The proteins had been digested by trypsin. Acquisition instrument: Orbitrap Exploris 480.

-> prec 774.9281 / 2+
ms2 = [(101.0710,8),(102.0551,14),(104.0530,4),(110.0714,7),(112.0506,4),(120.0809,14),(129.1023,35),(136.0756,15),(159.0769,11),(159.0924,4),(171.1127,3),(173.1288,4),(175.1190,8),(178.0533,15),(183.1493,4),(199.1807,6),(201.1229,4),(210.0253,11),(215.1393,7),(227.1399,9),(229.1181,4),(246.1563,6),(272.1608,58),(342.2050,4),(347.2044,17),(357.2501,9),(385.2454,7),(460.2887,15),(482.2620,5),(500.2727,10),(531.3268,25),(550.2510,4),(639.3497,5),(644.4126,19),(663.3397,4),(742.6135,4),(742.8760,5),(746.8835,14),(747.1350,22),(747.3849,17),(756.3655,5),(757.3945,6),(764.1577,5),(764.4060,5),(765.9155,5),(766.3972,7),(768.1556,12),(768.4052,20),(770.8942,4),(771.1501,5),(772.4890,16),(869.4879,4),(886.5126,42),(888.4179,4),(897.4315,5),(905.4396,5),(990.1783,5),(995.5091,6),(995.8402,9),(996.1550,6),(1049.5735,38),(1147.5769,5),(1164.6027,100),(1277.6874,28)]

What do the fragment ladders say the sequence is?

The precursor, m/z 774.9281 with charge state 2+, has neutral mass 1547.842 Da.

y series, C-terminal residue first, counted from water plus a proton (19.018):
y1 175.1190: +156.1012 = R
y2 246.1563: +71.0373 = A
y3 347.2044: +101.0481 = T
y4 460.2887: +113.0843 = L/I
y5 531.3268: +71.0381 = A
y6 644.4126: +113.0858 = L/I
y8 886.5126: +242.1000 = a gap consistent with N + Q
y9 1049.5735: +163.0609 = Y
y10 1164.6027: +115.0292 = D
y11 1277.6874: +113.0847 = L/I
The gap from the last y ion to the whole peptide (MH+) is 271.16, which corresponds to residues not identified by this step

From a start of one proton (1.007), the b ions read from the N-terminal end:
b2 159.0769: +158.0696 = a gap consistent with A + S, or G + T
b3 272.1608: +113.0839 = L/I
b4 385.2454: +113.0846 = L/I
b5 500.2727: +115.0273 = D
b6 663.3397: +163.0670 = Y
b8 905.4396: +242.0999 = a gap consistent with N + Q

Reading, N- to C-terminus: <gap 158.0696>LLDY<gap 242.0999>LALTAR (unresolved stretches are given as masses). L stands for leucine or isoleucine, which have the same mass.

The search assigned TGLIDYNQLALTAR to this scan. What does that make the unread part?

- TG: calculated 158.069, observed 158.0696
- NQ: calculated 242.102, observed 242.0999
Whole peptide: calculated 1547.831 Da, measured 1547.842.

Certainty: 99%
Identified fragments: y10 at 1164.60 | b3 at 272.16 | y8 at 886.51 | y9 at 1049.57 | y11 at 1277.69 | y5 at 531.33 | y6 at 644.41 | y3 at 347.20 | y4 at 460.29 | imm(Y) at 136.08 | b2 at 159.08 | b5 at 500.27 | a4 at 357.25 | imm(Q) at 101.07 | y1 at 175.12 | internal-LT at 215.14 | b4 at 385.25 | y2 at 246.16 | y10-NH3 at 1147.58 | y11++ at 639.35 | b5-H2O at 482.26 | precursor-H2O++ at 765.92 | b8 at 905.44 | internal-ID-CO at 201.12 | b8-NH3 at 888.42 | y8-NH3 at 869.49 | internal-ID at 229.12 | b6 at 663.34 | internal-LID at 342.21 | internal-GL at 171.11